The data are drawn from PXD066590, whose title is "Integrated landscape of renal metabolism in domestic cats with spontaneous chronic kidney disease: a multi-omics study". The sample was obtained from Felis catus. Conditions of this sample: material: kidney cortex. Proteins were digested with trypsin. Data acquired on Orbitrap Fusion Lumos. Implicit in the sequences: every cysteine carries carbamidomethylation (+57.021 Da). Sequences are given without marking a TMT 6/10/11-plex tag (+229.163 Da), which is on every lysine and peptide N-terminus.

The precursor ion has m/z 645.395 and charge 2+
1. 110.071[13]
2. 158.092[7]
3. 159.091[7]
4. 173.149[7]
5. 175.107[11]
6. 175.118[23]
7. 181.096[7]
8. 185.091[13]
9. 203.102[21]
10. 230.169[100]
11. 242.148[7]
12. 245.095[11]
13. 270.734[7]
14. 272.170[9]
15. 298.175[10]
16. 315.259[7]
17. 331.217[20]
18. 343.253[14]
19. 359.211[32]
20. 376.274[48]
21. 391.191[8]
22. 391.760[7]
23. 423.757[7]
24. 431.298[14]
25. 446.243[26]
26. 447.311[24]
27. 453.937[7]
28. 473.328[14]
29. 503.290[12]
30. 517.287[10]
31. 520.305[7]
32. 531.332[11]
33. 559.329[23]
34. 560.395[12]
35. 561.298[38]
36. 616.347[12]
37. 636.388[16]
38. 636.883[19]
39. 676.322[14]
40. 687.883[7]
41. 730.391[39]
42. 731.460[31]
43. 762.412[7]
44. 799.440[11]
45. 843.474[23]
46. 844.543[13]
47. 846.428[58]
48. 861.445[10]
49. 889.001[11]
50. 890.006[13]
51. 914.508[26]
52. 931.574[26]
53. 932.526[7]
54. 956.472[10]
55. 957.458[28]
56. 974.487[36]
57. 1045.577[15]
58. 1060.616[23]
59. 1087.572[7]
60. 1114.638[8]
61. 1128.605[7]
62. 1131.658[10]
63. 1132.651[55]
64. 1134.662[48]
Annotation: 376.274 [y1], 447.311 [y2], 560.395 [y3], 731.460 [y5], 844.543 [y6], 931.574 [y7], 359.211 [b1], 446.243 [b2], 559.329 [b3], 616.347 [b4], 730.391 [b5], 843.474 [b6], 914.508 [b7], 331.217 [a1], 531.332 [a3], 636.388 [p-H2O²⁺], 636.883 [p-NH3²⁺], 230.169 [cleaved tag]
Peptide call: ESIGNLAK, probability 99%
Modifications: only the fixed ones; Elemental formula: C51[13C]8H102N12[15N]2O17; Calculated mass: 1288.7756 Da; Share of listed intensity explained: 42%; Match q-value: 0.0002; Source protein: Nidogen 1 (NID1, A0ABI7YTU5)